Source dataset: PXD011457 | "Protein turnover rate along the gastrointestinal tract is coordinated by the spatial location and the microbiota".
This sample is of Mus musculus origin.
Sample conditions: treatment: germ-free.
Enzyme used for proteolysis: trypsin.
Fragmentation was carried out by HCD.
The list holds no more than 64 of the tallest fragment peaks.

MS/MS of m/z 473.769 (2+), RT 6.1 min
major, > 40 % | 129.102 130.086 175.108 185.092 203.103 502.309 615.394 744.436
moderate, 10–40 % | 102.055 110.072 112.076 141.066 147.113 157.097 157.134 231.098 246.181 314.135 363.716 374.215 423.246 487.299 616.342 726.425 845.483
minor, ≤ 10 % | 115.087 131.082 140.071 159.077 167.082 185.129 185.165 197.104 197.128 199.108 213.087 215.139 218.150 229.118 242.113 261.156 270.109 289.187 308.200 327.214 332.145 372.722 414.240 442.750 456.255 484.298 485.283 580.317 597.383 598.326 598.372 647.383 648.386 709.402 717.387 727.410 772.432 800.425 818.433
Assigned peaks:
130.086  y1-NH3
744.436  y7
615.394  y6
175.108  a2
185.092  b2-H2O
502.309  y5
129.102  y1-H2O
203.103  b2
147.113  y1
314.135  b3-H2O
726.425  y7-H2O
845.483  y8
231.098  int TE
423.246  y8++
363.716  y7-H2O++
102.055  imm E
727.410  y7-NH3
485.283  y5-NH3
598.372  y6-NH3
308.200  y6++
372.722  y7++
289.187  y3
456.255  int ELGR
800.425  b8
218.150  y2
332.145  b3
327.214  int LGR
213.087  int TE-H2O
772.432  a8
414.240  y8-H2O++
ID: TTELGRAAK, 99%
Formula: C39H71N13O14 | Monoisotopic mass: 945.5243 Da | Observed mass: 945.523 Da